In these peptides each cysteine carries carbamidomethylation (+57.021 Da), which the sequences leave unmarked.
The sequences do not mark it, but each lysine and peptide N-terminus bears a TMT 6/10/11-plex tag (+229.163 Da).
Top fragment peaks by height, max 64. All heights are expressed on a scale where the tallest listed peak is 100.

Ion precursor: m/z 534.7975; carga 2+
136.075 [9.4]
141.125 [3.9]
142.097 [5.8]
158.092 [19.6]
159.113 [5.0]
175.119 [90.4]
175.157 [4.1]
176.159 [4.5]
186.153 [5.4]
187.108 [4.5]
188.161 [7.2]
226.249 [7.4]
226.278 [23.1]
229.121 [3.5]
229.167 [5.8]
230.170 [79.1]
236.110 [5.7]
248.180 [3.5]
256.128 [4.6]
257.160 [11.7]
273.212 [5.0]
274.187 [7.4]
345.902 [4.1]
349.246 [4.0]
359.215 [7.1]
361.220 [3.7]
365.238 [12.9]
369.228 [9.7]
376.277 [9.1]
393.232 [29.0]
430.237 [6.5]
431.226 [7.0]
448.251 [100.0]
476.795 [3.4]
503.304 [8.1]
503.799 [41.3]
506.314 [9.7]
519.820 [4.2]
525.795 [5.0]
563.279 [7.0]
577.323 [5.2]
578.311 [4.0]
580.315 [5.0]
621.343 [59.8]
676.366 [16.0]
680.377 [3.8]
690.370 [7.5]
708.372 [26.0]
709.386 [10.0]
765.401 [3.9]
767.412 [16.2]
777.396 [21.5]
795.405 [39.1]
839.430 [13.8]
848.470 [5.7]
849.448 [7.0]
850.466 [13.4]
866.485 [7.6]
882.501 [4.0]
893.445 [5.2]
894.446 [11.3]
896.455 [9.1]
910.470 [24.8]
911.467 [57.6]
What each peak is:
448.25	y4
175.12	y1
230.17	whole tag
621.34	b3
795.41	b5
393.23	b1
708.37	b4
777.40	b5-18
158.09	y1-17
767.41	a5
676.37	y6
365.24	a1
257.16	y2-17
506.31	b2
136.08	immonium Y
690.37	b4-18
274.19	y2
431.23	y4-17
563.28	y5
430.24	y4-18
159.11	internal SV-28
525.80	precursor-18^2+
187.11	internal SV
680.38	a4
361.22	y3
Likeliest peptide: YLDSSVR [0.99]
PTMs: only the fixed ones | Elemental formula: C44[13C]4H78N11[15N]O15 | Calculated monoisotopic mass: 1067.5814 Da | Share of listed intensity explained: 62% | Source protein: Muskelin (MKLN1, Q9UL63) | Neutral mass: 1067.580 Da | Stretches of unproven order: none

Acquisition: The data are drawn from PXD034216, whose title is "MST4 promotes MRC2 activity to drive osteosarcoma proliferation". The specimen is from Homo sapiens. Sample details: strain: SaOS-2; material: osteosarcoma cells; tmt mix: MST4 overexpression and empty vector control, three replicates each. Protease used: trypsin. Note that the data were acquired on Orbitrap Fusion with HCD fragmentation.